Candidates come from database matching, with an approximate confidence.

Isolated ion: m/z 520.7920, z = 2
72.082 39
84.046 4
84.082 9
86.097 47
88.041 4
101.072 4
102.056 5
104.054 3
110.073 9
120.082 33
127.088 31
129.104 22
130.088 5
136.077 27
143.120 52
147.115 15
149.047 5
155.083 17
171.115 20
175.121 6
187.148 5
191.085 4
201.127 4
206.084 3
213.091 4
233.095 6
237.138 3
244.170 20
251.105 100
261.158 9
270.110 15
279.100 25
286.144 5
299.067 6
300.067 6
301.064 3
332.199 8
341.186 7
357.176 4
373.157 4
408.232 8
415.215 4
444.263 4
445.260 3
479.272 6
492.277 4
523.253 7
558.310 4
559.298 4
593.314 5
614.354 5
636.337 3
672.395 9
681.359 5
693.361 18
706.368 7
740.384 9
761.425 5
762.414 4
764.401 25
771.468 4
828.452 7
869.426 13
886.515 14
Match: GPDVDVTLPK (80%)
Measured neutral mass: 1039.569 Da
Annotated peaks:
- immonium L/I, 86.10
- immonium V, 72.08
- a2, 127.09
- y1-18, 129.10
- y2, 244.17
- b2, 155.08
- b3, 270.11
- y1, 147.12
- y6, 672.40
- immonium K-17, 84.08
- y1-17, 130.09
- y9^2+, 492.28
- y7, 771.47
- immonium D, 88.04

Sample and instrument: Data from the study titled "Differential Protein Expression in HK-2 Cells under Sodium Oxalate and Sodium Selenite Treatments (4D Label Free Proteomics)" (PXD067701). Species of origin: Homo sapiens. Recorded for this sample: strain: HK-2; material: cells. enzyme=trypsin. Measured on Q Exactive (HCD).